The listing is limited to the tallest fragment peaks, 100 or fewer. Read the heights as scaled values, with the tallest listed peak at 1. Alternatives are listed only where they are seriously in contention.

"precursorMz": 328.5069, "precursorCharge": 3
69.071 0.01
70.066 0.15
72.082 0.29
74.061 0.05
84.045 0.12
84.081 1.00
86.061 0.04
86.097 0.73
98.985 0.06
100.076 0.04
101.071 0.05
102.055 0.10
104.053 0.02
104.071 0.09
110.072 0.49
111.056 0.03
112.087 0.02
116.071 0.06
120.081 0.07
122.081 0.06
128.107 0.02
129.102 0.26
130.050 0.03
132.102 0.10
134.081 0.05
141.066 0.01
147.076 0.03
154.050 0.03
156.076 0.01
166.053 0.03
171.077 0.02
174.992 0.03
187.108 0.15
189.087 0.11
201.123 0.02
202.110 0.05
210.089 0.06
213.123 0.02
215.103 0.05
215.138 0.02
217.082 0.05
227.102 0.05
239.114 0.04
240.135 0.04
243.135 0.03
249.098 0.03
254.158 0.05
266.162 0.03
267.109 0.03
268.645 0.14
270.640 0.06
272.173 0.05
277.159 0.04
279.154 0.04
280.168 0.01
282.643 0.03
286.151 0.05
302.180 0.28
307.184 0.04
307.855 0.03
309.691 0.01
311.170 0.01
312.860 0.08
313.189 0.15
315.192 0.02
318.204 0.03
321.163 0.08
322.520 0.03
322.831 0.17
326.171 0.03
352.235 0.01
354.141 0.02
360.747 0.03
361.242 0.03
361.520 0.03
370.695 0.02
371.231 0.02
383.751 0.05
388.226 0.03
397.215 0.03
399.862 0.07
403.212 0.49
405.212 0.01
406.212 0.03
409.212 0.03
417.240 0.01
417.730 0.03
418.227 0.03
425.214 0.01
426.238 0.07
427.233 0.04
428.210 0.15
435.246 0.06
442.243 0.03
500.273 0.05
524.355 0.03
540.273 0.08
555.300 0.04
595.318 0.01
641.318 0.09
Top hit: KDVTHPRM (99%)
Modifications: none; Molecular formula: C41H70N14O12S; Mass error: -3.0 ppm; Share of listed intensity explained: 43%; Bond coverage: 6 of 7; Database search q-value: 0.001; Source protein: T-complex protein 1 subunit gamma (CCT3, P49368); Taxon: Homo sapiens; Order taken from the database: P6-R7
Peaks accounted for: 403.21: y3; 202.11: y3²⁺; 540.27: y4; 270.64: y4²⁺; 641.32: y5; 321.16: y5²⁺; 370.70: y6²⁺; 428.21: y7²⁺; 417.73: b7²⁺; 227.10: b2-NH3; 326.17: b3-NH3; 426.24: b4-H2O; 282.64: b5-NH3²⁺; 322.83: precursor-NH3³⁺; 70.07: P immonium; 72.08: V immonium; 74.06: T immonium; 84.08: K-NH3 immonium; 104.05: M immonium; 110.07: H immonium; 112.09: R-NH3 immonium

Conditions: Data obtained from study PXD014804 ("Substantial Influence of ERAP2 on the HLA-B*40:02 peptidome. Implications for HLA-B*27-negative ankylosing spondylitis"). Sample species: Homo sapiens. Sample details: strain: HMy2.C1R transfected with HLA-B*40:02; material: B lymphoblastoid cells; extract: HLA class I-bound peptides (W6/32 immunoaffinity, acid elution). Enzyme: none (no digestion step). Recorded with HCD fragmentation (instrument: Q Exactive).